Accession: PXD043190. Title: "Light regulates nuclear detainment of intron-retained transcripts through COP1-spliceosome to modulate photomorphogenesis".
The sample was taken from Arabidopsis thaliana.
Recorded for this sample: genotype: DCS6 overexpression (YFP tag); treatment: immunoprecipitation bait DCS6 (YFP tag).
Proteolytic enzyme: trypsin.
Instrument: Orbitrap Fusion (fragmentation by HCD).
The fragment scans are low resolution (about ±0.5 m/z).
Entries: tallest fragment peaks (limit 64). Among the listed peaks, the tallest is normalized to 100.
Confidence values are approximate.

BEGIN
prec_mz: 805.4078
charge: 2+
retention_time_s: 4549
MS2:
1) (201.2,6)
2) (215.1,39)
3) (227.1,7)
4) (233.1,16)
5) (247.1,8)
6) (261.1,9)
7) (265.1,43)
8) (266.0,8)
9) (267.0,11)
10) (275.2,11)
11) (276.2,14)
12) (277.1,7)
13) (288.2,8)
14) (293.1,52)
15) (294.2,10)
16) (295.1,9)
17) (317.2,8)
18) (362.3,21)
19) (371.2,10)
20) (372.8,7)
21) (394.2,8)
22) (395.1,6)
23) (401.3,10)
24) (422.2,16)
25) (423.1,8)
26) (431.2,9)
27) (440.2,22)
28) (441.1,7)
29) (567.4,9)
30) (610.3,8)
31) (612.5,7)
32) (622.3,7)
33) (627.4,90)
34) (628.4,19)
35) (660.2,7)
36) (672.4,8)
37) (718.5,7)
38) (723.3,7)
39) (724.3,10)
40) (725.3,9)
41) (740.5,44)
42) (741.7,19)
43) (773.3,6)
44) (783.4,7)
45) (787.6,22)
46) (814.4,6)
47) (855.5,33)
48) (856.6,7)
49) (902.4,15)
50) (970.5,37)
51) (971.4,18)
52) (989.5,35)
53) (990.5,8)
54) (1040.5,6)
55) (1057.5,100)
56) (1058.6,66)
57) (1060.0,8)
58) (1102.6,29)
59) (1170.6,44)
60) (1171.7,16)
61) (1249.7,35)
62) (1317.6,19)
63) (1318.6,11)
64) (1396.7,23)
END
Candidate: EYFLSDDIPELIR
Conf.: high
Theoretical neutral mass: 1608.8035 Da
Bond coverage: 9 of 12
Cleavage: one end was not made by the enzyme
Assigned peaks:
ion	m/z
a(2)	265.1
b(2)-H2O	275.2
y(2)	288.2
b(2)	293.1
y(6)^2	371.2
y(3)	401.3
b(3)-H2O	422.2
b(3)	440.2
b(3) isotope	441.1
y(5)-NH3	610.3
b(5)-H2O	622.3
y(5)	627.4
y(5) isotope	628.4
y(6)	740.5
y(7)	855.5
y(7) isotope	856.6
y(8)	970.5
y(8) isotope	971.4
y(9)-NH3	1040.5
y(9)	1057.5
y(9) isotope	1058.6
y(10)	1170.6
y(10) isotope	1171.7
y(11)	1317.6
y(11) isotope	1318.6